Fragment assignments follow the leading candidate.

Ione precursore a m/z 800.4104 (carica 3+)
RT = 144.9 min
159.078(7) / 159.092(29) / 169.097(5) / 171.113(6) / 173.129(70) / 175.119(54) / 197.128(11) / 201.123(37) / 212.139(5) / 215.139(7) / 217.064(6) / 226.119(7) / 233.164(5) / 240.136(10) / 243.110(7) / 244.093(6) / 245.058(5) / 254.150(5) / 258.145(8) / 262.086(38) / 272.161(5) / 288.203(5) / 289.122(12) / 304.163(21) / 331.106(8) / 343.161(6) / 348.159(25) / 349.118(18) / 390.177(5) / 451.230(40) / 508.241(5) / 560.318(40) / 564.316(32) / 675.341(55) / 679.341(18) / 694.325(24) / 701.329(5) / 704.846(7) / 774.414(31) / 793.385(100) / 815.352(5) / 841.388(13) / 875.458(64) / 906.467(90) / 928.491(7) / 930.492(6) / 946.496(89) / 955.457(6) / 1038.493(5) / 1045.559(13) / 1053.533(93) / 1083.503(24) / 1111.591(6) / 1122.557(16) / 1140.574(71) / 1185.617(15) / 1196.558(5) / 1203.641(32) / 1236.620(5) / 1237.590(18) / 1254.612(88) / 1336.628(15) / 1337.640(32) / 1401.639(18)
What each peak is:
| m/z | ion |
|---|---|
| 159.09 | imm(W) |
| 175.12 | y1 |
| 240.14 | b2-H2O |
| 254.15 | internal IGT-H2O |
| 258.15 | b2 |
| 272.16 | internal IGT |
| 288.20 | y2 |
| 343.16 | internal VDQ |
| 390.18 | internal FNQ |
| 508.24 | b4 |
| 560.32 | y5 |
| 675.34 | y6 |
| 694.33 | b5 |
| 774.41 | y7 |
| 841.39 | b6 |
| 875.46 | y8 |
| 928.49 | y9-H2O |
| 946.50 | y9 |
| 1045.56 | y10 |
| 1083.50 | b8 |
| 1185.62 | y12-H2O |
| 1196.56 | b9 |
| 1203.64 | y12 |
| 1336.63 | b11-H2O |
| 1337.64 | b11-NH3 |
Assignment: KESYWFNQIGTVATVDQSGIR
How sure: 90%
PTMs: none
Formula: C107H163N29O34
Theoretical neutral mass: 2398.1917 Da
Precursor error: +7.3 ppm
Cleavages seen: 14 of 20
Source protein: Subunit IV of photosystem I (psaE, A0A8F0WFC9)
Location: 13-33
Neutral mass: 2398.209 Da
Stretches of unproven order: K1-E2, S3-Y4, N7-Q8, G10-T11, Q17-G19

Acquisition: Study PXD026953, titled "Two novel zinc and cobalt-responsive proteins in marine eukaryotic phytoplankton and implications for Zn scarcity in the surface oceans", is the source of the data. Experimental condition: organism: Thalassiosira pseudonana; strain: CCMP1335; material: whole cells; treatment: cobalt added (no zinc); time: log phase; medium: EDTA-buffered trace metal seawater medium. Proteins were cut into peptides with trypsin. The instrument was Q Exactive.